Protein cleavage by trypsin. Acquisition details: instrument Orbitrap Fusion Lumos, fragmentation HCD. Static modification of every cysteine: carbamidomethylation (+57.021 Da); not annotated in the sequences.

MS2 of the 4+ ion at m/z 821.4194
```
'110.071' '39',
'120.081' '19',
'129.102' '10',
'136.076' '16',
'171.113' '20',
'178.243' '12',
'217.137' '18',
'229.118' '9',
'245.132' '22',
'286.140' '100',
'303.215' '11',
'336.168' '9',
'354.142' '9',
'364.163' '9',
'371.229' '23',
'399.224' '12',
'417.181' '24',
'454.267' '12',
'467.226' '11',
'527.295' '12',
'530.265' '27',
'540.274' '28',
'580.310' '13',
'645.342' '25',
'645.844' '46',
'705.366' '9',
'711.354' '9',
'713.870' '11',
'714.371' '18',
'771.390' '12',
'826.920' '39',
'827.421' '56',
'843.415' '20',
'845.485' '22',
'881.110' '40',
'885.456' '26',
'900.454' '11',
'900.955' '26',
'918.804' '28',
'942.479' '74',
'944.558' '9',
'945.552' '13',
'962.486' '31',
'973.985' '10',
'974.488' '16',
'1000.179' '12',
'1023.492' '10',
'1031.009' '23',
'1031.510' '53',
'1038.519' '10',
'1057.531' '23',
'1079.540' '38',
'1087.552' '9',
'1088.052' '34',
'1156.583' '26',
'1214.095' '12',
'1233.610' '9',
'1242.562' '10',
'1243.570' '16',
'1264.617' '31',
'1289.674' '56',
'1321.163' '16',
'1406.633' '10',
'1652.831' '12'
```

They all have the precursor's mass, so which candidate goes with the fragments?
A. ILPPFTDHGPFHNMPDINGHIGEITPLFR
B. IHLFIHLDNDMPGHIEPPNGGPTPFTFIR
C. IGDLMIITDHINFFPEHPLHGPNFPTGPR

Result: C, IGDLMIITDHINFFPEHPLHGPNFPTGPR.

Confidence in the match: firm
Marked peaks: y5 at 527.30, y8 at 885.46, y9 at 942.48, y10 at 1079.54, y10^2+ at 540.27, y12 at 1289.67, y12^2+ at 645.34, y13^2+ at 713.87, y15 at 1652.83, y15^2+ at 826.92, y16^2+ at 900.45, y17^2+ at 973.99, y18^2+ at 1031.01, y19^2+ at 1087.55, b2 at 171.11, b3 at 286.14, b4 at 399.22, b5 at 530.27, a4 at 371.23, internal-LM-28 at 217.14, internal-DL at 229.12, internal-LM at 245.13, internal-TDH at 354.14, internal-PEH at 364.16, internal-GDLM at 417.18, internal-ITDH at 467.23, internal-PEHPLH at 711.35, imm(H) at 110.07, imm(F) at 120.08, y13^2+ 13C at 714.37, y15^2+ 13C at 827.42, y17^2+ 13C at 974.49, y18^2+ 13C at 1031.51